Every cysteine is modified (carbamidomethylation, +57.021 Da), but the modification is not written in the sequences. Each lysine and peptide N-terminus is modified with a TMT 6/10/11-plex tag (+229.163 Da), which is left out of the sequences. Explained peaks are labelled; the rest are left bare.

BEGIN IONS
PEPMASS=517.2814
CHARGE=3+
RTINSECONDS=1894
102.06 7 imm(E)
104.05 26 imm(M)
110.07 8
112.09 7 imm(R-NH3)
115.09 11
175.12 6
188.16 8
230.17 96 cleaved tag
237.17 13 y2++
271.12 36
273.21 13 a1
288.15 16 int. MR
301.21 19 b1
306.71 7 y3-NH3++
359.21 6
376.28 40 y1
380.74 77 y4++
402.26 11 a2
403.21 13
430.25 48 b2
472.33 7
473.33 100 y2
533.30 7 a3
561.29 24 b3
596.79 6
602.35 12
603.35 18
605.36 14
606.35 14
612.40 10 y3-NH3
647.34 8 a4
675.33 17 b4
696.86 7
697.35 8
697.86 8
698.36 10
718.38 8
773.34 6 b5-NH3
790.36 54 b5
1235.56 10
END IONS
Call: AEMNDMRPK
Assignment confidence: 99%
Also possible: none
Calculated mass: 1548.8158 Da | Precursor mass error: +4.2 ppm | Explained intensity: 74% | Protein match: Dystrophin (Dmd, P11531) | Residues: 1724-1732 | Species: Mus musculus | Precursor neutral mass: 1548.822 Da | Residues whose order the peaks leave open: M6-R7

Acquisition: Origin (species): Mus musculus. Recorded for this sample: material: skeletal muscle. The peptides come from proteins digested with trypsin. What were the spectra measured on? Q Exactive HF.